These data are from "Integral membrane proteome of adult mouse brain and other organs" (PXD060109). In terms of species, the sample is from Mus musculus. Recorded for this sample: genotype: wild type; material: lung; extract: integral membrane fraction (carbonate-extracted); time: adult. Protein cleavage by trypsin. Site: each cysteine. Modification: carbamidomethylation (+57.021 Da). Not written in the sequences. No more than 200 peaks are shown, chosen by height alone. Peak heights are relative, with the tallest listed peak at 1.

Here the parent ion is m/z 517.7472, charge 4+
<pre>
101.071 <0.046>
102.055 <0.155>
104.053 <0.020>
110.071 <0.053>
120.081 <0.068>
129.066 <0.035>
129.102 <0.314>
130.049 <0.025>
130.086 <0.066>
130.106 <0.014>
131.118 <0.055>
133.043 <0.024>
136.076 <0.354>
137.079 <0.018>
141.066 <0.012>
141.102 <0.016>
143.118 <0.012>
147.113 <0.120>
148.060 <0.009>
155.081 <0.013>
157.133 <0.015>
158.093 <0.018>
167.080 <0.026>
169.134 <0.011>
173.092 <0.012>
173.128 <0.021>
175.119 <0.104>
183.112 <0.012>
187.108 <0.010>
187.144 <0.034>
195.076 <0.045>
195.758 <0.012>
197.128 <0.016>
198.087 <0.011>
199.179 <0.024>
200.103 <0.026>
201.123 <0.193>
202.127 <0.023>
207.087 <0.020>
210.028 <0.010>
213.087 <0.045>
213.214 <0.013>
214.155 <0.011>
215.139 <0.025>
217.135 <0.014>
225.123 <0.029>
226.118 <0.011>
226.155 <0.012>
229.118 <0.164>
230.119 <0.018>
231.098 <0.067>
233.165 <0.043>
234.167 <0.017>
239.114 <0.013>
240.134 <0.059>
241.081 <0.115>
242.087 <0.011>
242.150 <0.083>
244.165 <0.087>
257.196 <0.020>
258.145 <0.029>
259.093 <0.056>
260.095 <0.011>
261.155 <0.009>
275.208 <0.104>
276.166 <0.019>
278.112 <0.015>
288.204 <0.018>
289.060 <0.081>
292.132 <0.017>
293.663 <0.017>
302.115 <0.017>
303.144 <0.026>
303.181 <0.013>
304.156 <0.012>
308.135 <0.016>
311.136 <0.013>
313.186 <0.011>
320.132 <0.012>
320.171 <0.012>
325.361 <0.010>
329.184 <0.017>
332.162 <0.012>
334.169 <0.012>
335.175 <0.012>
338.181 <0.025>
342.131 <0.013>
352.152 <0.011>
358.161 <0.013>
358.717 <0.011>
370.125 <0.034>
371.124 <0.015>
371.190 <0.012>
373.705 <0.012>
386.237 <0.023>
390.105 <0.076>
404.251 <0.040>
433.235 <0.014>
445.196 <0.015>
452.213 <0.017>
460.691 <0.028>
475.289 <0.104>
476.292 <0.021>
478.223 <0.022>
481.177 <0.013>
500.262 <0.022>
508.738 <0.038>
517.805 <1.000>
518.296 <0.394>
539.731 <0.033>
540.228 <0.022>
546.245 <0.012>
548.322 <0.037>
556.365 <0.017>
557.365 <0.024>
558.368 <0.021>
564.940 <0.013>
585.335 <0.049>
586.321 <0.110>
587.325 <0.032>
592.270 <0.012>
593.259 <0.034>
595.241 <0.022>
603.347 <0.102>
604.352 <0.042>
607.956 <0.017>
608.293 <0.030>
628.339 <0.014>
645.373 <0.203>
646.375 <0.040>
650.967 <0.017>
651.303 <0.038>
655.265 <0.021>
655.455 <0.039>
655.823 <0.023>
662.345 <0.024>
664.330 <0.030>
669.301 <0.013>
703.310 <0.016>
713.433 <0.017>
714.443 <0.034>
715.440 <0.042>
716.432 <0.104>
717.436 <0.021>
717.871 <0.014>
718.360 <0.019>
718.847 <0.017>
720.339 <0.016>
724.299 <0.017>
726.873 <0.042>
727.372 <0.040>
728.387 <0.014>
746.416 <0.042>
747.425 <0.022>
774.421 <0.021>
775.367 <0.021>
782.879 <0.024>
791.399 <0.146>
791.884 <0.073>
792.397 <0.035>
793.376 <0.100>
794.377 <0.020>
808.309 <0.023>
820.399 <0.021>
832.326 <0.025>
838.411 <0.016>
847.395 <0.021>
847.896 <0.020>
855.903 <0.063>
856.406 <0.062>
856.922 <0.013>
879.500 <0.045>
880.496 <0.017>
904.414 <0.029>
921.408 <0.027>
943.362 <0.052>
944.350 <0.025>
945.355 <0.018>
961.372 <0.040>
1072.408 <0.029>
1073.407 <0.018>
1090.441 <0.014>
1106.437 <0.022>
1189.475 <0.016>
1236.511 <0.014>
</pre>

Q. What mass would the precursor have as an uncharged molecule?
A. The expression (m/z − 1.00728) × 4 evaluates to 2066.960 Da.

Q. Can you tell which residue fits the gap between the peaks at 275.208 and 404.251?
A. The separation is 129.043, consistent with glutamate (E) at residue mass 129.043.

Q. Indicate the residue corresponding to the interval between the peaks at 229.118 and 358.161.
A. The separation is 129.043, consistent with glutamate (E) at residue mass 129.043.

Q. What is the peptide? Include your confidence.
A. VEEEEERCQYLQAEKK
ID confidence: very strong

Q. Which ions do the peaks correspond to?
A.
101.071  Q immonium
102.055  E immonium
129.102  y_1-H2O
130.086  y_1-NH3
130.106  y_1-H2O isotope
133.043  C(cam) immonium
136.076  Y immonium
137.079  Y immonium isotope
147.113  y_1
201.123  a_2
202.127  a_2 isotope
229.118  b_2
230.119  b_2 isotope
257.196  y_2-H2O
275.208  y_2
293.663  y_5-NH3²⁺
313.186  internal LQA
329.184  internal AEK
358.161  b_3
358.717  y_6²⁺
386.237  y_3-H2O
404.251  y_3
445.196  internal RCQ
475.289  y_4
476.292  y_4 isotope
585.335  y_5-H2O
586.321  y_5-NH3
587.325  y_5-NH3 isotope
595.241  b_9²⁺
603.347  y_5
604.352  y_5 isotope
662.345  y_10²⁺
716.432  y_6
717.436  y_6 isotope
717.871  y_11-H2O²⁺
718.360  y_11-NH3²⁺
726.873  y_11²⁺
727.372  y_11²⁺ isotope
782.879  y_12-NH3²⁺
791.399  y_12²⁺
847.395  y_13-NH3²⁺
847.896  y_13-NH3²⁺ isotope
855.903  y_13²⁺
856.406  y_13²⁺ isotope
879.500  y_7
880.496  y_7 isotope
1189.475  b_9

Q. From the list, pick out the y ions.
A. y1, y2, y3, y4, y5, y6, y7, y10, y11, y12 and y13.

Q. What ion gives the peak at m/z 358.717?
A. m/z 358.717 corresponds to y_6²⁺, i.e. the last 6 residues (LQAEKK), charge 2+.